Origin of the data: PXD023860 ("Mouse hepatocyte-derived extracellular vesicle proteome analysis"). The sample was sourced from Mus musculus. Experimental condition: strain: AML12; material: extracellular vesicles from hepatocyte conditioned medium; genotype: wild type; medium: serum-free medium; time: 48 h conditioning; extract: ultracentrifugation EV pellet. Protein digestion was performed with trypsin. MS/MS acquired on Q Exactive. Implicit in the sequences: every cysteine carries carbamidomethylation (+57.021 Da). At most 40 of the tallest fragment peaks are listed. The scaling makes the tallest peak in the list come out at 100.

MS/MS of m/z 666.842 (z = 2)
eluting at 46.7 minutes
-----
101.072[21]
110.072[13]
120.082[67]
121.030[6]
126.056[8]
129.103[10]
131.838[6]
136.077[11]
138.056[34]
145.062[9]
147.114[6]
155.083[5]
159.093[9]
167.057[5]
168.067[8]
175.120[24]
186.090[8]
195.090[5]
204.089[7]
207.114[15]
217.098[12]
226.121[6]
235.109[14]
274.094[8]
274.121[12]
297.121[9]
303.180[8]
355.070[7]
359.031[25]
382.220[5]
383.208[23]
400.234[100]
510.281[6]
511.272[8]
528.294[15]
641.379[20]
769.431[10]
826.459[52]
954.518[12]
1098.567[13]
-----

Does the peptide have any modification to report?
No.

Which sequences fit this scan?
FSGSQGQLQPGAR, 0.99

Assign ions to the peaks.
101.072 -> Q immonium | 120.082 -> F immonium | 145.062 -> int. SG | 155.083 -> int. PG | 175.120 -> y1 | 186.090 -> int. QG | 207.114 -> a2 | 217.098 -> b2-H2O | 226.121 -> int. QP | 235.109 -> b2 | 274.121 -> b3-H2O | 303.180 -> y3 | 382.220 -> y4-H2O | 383.208 -> y4-NH3 | 400.234 -> y4 | 511.272 -> y5-NH3 | 528.294 -> y5 | 641.379 -> y6 | 769.431 -> y7 | 826.459 -> y8 | 954.518 -> y9 | 1098.567 -> y11